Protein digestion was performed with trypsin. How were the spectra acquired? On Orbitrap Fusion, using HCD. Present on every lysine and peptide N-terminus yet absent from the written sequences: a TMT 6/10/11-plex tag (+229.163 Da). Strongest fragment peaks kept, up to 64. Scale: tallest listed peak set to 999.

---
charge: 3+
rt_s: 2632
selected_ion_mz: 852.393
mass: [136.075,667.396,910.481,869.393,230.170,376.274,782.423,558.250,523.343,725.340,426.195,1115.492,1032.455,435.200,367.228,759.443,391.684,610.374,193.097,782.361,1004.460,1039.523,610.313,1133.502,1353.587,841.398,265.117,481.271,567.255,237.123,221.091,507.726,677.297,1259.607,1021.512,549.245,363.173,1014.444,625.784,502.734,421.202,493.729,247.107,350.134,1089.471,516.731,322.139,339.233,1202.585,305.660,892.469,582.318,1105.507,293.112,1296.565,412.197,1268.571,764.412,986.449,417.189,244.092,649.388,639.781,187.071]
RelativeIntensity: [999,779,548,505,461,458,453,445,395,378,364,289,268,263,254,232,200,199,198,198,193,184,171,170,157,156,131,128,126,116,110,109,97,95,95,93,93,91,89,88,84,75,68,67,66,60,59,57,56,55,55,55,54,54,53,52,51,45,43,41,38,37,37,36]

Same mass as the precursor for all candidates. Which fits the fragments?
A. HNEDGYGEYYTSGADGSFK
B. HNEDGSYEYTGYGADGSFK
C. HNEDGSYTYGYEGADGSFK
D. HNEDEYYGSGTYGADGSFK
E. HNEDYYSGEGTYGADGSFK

Candidate C, HNEDGSYTYGYEGADGSFK. Count of matched b and y ions: 14 for A, 18 for B, 26 for C, 12 for D and 12 for E.

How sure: 0.99
Fragment matches: 376.274 -> y1 | 523.343 -> y2 | 610.374 -> y3 | 667.396 -> y4 | 782.423 -> y5 | 910.481 -> y7 | 1039.523 -> y8 | 1202.585 -> y9 | 1259.607 -> y10 | 367.228 -> b1 | 481.271 -> b2 | 610.313 -> b3 | 305.660 -> b3^2 | 725.340 -> b4 | 363.173 -> b4^2 | 782.361 -> b5 | 391.684 -> b5^2 | 869.393 -> b6 | 435.200 -> b6^2 | 1032.455 -> b7 | 516.731 -> b7^2 | 1133.502 -> b8 | 567.255 -> b8^2 | 1296.565 -> b9 | 1353.587 -> b10 | 677.297 -> b10^2 | 649.388 -> y4-H2O | 764.412 -> y5-H2O | 892.469 -> y7-H2O | 1021.512 -> y8-H2O | 426.195 -> b6-H2O^2 | 1014.444 -> b7-H2O | 507.726 -> b7-H2O^2 | 1115.492 -> b8-H2O | 558.250 -> b8-H2O^2 | 639.781 -> b9-H2O^2 | 339.233 -> a1 | 582.318 -> a3 | 841.398 -> a6 | 1004.460 -> a7 | 1105.507 -> a8 | 1268.571 -> a9 | 187.071 -> internal EG | 193.097 -> internal YG-CO | 221.091 -> internal YG | 237.123 -> internal YT-CO | 244.092 -> internal NE | 247.107 -> internal YT-H2O | 265.117 -> internal YT | 293.112 -> internal YE | 322.139 -> internal TYG | 350.134 -> internal GYE | 136.075 -> Y immonium | 230.170 -> tag ion